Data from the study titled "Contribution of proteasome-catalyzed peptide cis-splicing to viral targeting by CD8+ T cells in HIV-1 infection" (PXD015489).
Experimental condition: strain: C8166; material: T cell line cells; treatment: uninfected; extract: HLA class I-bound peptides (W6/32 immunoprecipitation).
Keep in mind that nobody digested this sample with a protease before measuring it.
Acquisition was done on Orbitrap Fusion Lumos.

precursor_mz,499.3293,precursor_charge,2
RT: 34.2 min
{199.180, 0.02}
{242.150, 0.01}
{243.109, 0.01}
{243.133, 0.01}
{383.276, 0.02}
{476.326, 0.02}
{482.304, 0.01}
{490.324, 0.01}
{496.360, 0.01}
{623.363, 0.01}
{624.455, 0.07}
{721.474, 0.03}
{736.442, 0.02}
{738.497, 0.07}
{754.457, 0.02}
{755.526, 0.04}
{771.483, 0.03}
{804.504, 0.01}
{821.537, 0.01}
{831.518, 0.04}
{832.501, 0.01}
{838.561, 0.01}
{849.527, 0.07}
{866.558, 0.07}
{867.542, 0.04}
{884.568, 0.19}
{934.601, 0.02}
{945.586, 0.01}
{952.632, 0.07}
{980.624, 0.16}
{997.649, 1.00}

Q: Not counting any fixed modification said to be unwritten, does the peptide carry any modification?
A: No modification to report.

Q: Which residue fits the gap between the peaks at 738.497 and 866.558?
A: Observed difference: 128.061. Matching residue: glutamine (Q). Residue mass: 128.059.

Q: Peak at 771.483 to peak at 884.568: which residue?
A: A residue mass of 113.084, that of leucine or isoleucine (L/I), matches the observed gap of 113.085.

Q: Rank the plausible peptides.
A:
1. ILRLKNQL 99%

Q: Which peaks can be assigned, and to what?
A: 771.483 y6 | 884.568 y7 | 383.276 b3 | 496.360 b4 | 624.455 b5 | 738.497 b6 | 866.558 b7 | 242.150 y2-18 | 243.133 y2-17 | 754.457 y6-17 | 867.542 y7-17 | 721.474 b6-17 | 849.527 b7-17 | 199.180 a2 | 838.561 a7 | 490.324 precursor-18^2 | 997.649 precursor

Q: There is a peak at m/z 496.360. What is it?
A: It is b4 at m/z 496.360: the first 4 residues (ILRL), charge 1+.